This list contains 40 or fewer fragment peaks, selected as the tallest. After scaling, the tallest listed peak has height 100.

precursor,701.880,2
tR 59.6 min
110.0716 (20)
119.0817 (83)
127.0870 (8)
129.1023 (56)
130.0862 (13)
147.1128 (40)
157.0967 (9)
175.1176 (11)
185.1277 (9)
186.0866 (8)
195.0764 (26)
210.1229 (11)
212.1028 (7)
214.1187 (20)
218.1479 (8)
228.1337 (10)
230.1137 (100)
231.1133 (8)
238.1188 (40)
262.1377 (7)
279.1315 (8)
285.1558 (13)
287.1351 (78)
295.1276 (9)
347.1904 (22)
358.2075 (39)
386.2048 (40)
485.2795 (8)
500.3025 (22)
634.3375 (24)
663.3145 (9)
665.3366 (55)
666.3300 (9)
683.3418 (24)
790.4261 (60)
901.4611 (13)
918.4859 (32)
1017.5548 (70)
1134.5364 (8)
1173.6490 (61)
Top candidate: TQGVVQGVTSVAEK - firm, 99%
Theoretical neutral mass: 1401.7464 Da
Explained intensity: 64%
Measured neutral mass: 1401.745 Da
Residues the ladder does not order: T1-Q2, G7-V8, T9-V11, A12-E13
Interpreted peaks:
- 230.1137: b2
- 287.1351: b3
- 1017.5548: y10
- 1173.6490: y12
- 790.4261: y8
- 129.1023: y1-H2O
- 147.1128: y1
- 386.2048: b4
- 358.2075: y7-H2O 2+
- 918.4859: y9
- 634.3375: y6
- 347.1904: y3
- 130.0862: y1-NH3
- 901.4611: y9-NH3
- 285.1558: internal-QGV
- 228.1337: internal-VQ
- 157.0967: internal-GV
- 485.2795: b5
- 186.0866: internal-QG
- 212.1028: b2-H2O

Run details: The sample material stems from Taeniopygia guttata. The sample: run type: fraction series; extract: RIPA buffer protein extract, SDS-PAGE in-gel tryptic digest. For digestion, trypsin was used. Acquired on Q Exactive with HCD.